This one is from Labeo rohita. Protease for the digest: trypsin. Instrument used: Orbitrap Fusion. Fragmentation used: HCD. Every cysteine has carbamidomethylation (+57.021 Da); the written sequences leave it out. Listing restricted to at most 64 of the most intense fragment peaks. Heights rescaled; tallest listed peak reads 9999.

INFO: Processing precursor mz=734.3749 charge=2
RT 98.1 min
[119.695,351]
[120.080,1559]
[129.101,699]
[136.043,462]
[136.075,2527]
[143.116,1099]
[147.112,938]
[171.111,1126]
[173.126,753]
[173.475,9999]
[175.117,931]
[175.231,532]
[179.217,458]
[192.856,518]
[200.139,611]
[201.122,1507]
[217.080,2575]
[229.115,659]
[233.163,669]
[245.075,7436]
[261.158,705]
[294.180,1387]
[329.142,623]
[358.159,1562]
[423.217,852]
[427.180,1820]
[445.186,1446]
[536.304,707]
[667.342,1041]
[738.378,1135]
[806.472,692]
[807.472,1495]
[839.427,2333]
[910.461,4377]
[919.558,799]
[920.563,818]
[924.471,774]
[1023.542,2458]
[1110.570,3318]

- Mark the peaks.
  m/z 120.080: imm(F)
m/z 129.101: y1-18
m/z 147.112: y1
m/z 173.126: int(LS-28)
m/z 201.122: int(LS)
m/z 217.080: a2
m/z 245.075: b2
m/z 294.180: y2
m/z 358.159: b3
m/z 423.217: y3
m/z 427.180: b4-18
m/z 445.186: b4
m/z 536.304: y4
m/z 667.342: y5
m/z 738.378: y6
m/z 839.427: y7
m/z 910.461: y8
m/z 1023.542: y9
m/z 1110.570: y10

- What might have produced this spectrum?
  DELSLATAMLEFK (almost certain, 99%)